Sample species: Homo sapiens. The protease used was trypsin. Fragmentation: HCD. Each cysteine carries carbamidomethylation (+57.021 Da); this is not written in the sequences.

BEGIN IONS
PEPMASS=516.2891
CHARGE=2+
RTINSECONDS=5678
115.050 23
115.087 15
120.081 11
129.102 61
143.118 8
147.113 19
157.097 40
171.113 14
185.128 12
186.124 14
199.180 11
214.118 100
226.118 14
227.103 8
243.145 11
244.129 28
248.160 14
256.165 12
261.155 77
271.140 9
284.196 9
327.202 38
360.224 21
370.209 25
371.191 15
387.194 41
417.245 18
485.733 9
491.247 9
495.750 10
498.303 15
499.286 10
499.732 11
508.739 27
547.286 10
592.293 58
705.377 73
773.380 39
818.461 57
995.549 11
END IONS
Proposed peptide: [+43.0058]-AVLLTQDTK, probability 99%
Formula: C44H78N12O16
Share of listed intensity explained: 46%
Backbone bonds with an ion: 7 of 8
Source protein: tRNA (guanine(6)-N(2))-methyltransferase THUMP3 (THUMPD3, Q9BV44)
Residues: 441-449
Identified fragments: 147.113 -> y1, 248.160 -> y2, 491.247 -> y4, 592.293 -> y5, 705.377 -> y6, 818.461 -> y7, 115.050 -> b1, 214.118 -> b2, 327.202 -> b3, 129.102 -> y1-H2O, 186.124 -> a2